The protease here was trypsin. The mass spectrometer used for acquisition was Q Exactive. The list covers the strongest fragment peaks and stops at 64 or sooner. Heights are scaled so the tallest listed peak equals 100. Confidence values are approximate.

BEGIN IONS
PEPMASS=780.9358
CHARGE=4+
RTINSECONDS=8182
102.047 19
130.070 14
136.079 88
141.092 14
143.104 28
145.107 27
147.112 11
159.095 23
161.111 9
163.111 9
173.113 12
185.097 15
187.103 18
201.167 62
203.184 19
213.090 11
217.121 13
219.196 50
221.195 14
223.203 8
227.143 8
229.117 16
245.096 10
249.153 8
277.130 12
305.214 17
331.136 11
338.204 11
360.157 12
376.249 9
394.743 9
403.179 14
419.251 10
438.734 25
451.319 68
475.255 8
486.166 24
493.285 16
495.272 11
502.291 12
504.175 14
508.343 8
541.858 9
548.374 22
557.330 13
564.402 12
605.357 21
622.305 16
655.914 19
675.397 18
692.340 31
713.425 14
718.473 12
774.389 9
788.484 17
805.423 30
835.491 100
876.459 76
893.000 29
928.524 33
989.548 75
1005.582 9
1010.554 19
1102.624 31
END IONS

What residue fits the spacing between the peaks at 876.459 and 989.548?
Taking the difference yields 113.089, in agreement with leucine or isoleucine (L/I), residue mass 113.084.

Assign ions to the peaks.
305.214: whole tag | 360.157: int DPF | 451.319: y1 | 541.858: y4^2 | 557.330: y9^3 | 655.914: y6^2 | 692.340: b3 | 713.425: y7^2 | 805.423: b4 | 835.491: y9^2 | 876.459: b5 | 893.000: y10^2 | 928.524: y11^2 | 989.548: b6 | 1102.624: b7

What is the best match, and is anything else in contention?
(+304.21)-EEELALLYADPFDVEAQK(+304.21)K(+304.21) (very high)

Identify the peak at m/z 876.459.
The signal at m/z 876.459 corresponds to b5, namely the first 5 residues (EEELA), charge 1+.